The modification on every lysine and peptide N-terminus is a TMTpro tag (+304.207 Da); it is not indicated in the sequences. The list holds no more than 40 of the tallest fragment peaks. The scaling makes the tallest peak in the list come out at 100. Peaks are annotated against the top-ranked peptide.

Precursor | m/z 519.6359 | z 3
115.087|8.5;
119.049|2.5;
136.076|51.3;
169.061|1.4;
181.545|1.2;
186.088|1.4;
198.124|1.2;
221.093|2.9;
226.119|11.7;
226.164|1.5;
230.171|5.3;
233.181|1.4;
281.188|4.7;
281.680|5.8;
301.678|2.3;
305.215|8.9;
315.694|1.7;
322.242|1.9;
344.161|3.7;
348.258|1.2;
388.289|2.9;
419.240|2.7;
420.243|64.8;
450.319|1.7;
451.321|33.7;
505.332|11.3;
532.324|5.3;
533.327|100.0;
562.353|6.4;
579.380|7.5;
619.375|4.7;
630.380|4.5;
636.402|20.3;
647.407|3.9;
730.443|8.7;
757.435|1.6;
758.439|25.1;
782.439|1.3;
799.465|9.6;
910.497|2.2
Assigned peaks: y1 +K (451.321) | y1^2+ (226.164) | y2 +Q (579.380) | y3 +G (636.402) | y4 +Y (799.465) | b1 +D (420.243) | b2 +L (533.327) | b3 +P (630.380) | b4 +Q (758.439) | y2-17 (562.353) | y2-17^2+ (281.680) | y3-17 (619.375) | y4-17 (782.439) | y5-17 (910.497) | a2 (505.332) | a4 (730.443) | int(GQ) (186.088) | int(PQ-28) (198.124) | int(YG) (221.093) | int(PQ) (226.119) | imm. Y (136.076) | tag ion (305.215)
Putative IDs: {"DLPQYGQK": "confident"}
Modifications: only the fixed ones
Chemical formula: C58[13C]14H115N13[15N]4O20
Monoisotopic mass: 1555.8855 Da
Precursor mass error: +0.2 ppm
Matched intensity: 88%
Bonds covered: 7 of 7
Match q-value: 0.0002
Protein match: Protein SCAI (Scai, Q8C8N2)
Protein positions: 78-85
Order taken from the database: none

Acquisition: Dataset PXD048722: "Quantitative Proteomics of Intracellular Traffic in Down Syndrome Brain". The sample under study is from Mus musculus. Sample conditions: strain: Ts65Dn x B6C3F1 offspring; material: cerebral cortex synaptic fraction; extract: Triton-insoluble synaptic fraction. For digestion, trypsin was used. Which instrument? Orbitrap Fusion.